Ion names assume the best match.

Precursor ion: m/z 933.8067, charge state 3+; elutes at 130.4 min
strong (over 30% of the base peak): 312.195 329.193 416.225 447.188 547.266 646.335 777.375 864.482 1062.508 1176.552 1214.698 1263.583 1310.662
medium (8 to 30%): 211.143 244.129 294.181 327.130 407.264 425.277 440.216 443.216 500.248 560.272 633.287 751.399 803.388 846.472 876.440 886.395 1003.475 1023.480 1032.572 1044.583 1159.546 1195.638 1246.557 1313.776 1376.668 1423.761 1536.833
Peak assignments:
- 329.19: y3 +PGR
- 416.23: y4 +S
- 547.27: y5 +M
- 646.34: y6 +V
- 777.38: y7 +M
- 876.44: y8 +V
- 1062.51: y10 +EG
- 1176.55: y11 +N
- 1263.58: y12 +S
- 1376.67: y13 +L
- 211.14: b2 +PI
- 312.20: b3 +T
- 425.28: b4 +L
- 751.40: b7 +PND
- 864.48: b8 +L
- 1032.57: b10 +PA
- 1195.64: b11 +Y
- 1310.66: b12 +D
- 1536.83: b14 +IL
- 1246.56: y12-17
- 294.18: b3-18
- 407.26: b4-18
- 846.47: b8-18
- 327.13: internal PND
- 440.22: internal LPND
- 447.19: internal PAYD
- 560.27: internal PAYDI
Putative IDs: {"PITLPNDLPAYDILSNEGVMVMSPGR": "99%"}
Formula: C123H199N31O39S2
Precursor mass error: -0.0 ppm
Explained intensity: 83%
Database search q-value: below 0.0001
Organism: Paracoccus denitrificans
Measured neutral mass: 2798.398 Da

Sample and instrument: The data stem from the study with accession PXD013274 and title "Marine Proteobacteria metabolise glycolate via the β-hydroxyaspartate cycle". The sample originates from Paracoccus denitrificans PD1222. The study asks how marine Proteobacteria assimilate glyoxylate derived from glycolate, and proposes the β-hydroxyaspartate cycle. The proteome of Paracoccus denitrificans grown on glycolate was compared with growth on succinate, with four replicate cultures per carbon source. Recorded for this sample: strain: PD1222; material: cells; time: mid-exponential phase; extract: SDS lysate, tryptic peptides (SP3). Protein digestion was performed with trypsin. Mass spectrometer: Q Exactive.